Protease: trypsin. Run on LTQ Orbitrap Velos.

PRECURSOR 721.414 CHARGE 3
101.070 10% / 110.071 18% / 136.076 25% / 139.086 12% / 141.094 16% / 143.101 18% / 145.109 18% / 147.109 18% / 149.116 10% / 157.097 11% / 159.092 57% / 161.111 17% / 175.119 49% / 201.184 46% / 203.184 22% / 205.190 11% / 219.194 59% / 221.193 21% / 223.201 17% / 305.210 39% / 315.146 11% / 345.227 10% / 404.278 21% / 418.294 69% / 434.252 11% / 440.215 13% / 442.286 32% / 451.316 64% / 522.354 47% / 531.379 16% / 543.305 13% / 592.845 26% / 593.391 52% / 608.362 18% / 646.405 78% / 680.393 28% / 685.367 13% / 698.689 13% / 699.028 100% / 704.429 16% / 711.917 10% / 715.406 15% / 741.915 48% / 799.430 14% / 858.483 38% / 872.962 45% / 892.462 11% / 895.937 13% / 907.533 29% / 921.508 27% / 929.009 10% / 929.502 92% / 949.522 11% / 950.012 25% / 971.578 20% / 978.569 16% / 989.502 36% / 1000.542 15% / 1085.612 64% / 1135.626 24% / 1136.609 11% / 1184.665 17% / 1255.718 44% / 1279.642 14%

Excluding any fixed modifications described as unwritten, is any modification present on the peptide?
Yes, namely an iTRAQ 8-plex tag on the N-terminus and an iTRAQ 8-plex tag on K14.

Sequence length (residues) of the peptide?
It contains 14 residues.

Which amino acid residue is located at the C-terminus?
Residue: lysine (K).

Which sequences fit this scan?
[iTRAQ8plex]-LLDPDLNVAWQAAK[iTRAQ8plex] (very high, 99%)

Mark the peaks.
imm Q (101.070) | imm W (159.092) | tag ion (305.210) | b1 (418.294) | int PDLN (440.215) | y1 (451.316) | y2 (522.354) | b2 (531.379) | y3 (593.391) | b3 (646.405) | y4-17 (704.429) | precursor-18^3 (715.406) | b5 (858.483) | y5 (907.533) | b6 (971.578) | y6 (978.569) | b7 (1085.612) | b8 (1184.665) | b9 (1255.718)

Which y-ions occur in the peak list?
y1, y2, y3, y5 and y6.